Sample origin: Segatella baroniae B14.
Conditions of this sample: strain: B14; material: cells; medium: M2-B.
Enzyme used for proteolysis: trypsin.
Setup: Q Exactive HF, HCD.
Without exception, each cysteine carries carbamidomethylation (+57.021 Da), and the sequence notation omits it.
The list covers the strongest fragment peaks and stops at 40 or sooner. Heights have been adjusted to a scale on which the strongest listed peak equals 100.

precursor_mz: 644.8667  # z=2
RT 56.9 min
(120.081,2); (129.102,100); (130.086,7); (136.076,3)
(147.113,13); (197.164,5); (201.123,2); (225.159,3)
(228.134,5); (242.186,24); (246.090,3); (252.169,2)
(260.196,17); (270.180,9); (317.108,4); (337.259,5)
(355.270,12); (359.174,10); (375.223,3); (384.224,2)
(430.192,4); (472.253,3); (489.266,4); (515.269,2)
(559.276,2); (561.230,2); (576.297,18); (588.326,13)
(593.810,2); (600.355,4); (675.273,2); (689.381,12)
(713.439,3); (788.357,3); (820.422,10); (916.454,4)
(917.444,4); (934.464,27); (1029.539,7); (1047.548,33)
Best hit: LKINMISNDLK (confidence 99%)
Modifications: none | Calculated mass: 1287.7221 Da | Precursor error: -2.5 ppm | Cleavages seen: 10 of 10 | Source protein: Putative lipoprotein (PBR_1964, D8DWD4) | Protein's organism: Segatella baroniae | Observed mass: 1287.719 Da
Fragment assignments: 129.102 (y(1)-18), 1047.548 (y(9)), 934.464 (y(8)), 242.186 (b(2)), 576.297 (y(5)), 260.196 (y(2)), 147.113 (y(1)), 588.326 (y(10)(2+)), 355.270 (b(3)), 689.381 (y(6)), 820.422 (y(7)), 359.174 (int INM), 1029.539 (b(9)), 130.086 (y(1)-17), 228.134 (int IN), 337.259 (b(3)-18), 430.192 (int ISND), 600.355 (b(5)), 917.444 (y(8)-17), 317.108 (int SND), 489.266 (y(4)), 916.454 (y(8)-18), 225.159 (b(2)-17), 375.223 (y(3)), 713.439 (b(6)), 246.090 (int NM), 201.123 (int IS), 515.269 (b(9)(2+)), 559.276 (y(5)-17)